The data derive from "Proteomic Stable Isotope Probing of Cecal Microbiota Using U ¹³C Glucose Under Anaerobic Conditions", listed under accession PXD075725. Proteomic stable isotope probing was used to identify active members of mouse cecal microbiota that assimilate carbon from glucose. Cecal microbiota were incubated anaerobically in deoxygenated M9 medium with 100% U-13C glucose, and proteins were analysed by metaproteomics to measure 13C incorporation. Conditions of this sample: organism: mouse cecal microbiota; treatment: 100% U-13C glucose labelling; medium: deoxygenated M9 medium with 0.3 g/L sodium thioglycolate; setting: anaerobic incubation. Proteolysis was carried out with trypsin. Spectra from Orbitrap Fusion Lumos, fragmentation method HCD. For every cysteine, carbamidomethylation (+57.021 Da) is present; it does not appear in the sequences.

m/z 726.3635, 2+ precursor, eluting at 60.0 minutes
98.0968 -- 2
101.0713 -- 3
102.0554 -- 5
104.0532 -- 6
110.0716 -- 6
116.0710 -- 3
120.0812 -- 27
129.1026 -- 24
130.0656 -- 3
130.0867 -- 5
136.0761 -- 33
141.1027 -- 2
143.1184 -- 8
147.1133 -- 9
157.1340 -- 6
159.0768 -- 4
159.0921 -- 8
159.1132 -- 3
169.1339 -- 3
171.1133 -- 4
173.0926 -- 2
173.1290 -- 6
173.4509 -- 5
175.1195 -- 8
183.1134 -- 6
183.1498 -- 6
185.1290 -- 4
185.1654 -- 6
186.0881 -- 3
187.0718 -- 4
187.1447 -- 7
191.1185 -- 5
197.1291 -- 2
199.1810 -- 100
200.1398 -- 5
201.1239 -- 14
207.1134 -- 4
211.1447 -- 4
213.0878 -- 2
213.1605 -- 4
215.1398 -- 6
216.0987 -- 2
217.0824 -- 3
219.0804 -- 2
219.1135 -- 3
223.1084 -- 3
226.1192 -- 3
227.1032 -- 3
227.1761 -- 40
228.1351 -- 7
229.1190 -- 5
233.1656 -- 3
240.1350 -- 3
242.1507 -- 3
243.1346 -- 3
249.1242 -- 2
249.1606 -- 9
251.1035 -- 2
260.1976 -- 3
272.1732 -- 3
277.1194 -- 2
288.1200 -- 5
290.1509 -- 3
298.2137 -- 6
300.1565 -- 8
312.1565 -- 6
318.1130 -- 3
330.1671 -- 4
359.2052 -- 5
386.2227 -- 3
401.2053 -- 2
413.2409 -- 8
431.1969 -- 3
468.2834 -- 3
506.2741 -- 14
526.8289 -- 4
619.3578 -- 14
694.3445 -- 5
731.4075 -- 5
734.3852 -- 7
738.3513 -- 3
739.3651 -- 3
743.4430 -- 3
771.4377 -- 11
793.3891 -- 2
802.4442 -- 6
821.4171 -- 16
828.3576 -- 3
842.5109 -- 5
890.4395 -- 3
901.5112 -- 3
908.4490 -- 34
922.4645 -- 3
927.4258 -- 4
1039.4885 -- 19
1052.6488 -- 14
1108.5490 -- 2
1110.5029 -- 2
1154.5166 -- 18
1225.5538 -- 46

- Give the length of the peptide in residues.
  It has 13 residues.

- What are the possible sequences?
  LIADMSSDIFSRP
Reliability: high

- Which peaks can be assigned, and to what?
  104.0532 is imm M, 116.0710 is y1, 120.0812 is imm F, 157.1340 is IA-CO internal, 159.0768 is AD-CO internal, 185.1290 is IA internal, 187.0718 is AD internal, 199.1810 is a2, 201.1239 is DI-CO internal, 219.0804 is MS internal, 227.1761 is b2, 229.1190 is DI internal, 272.1732 is y2, 298.2137 is b3, 300.1565 is IAD internal, 318.1130 is ADM internal, 359.2052 is y3, 413.2409 is b4, 431.1969 is IADM internal, 506.2741 is y4, 619.3578 is y5, 734.3852 is y6, 821.4171 is y7, 890.4395 is y8-H2O, 908.4490 is y8, 1039.4885 is y9, 1154.5166 is y10, 1225.5538 is y11

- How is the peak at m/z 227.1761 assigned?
  m/z 227.1761: b2, the first 2 residues (LI), charge 1+.

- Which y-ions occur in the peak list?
  y1, y2, y3, y4, y5, y6, y7, y8, y9, y10 and y11.

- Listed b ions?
  b2, b3 and b4.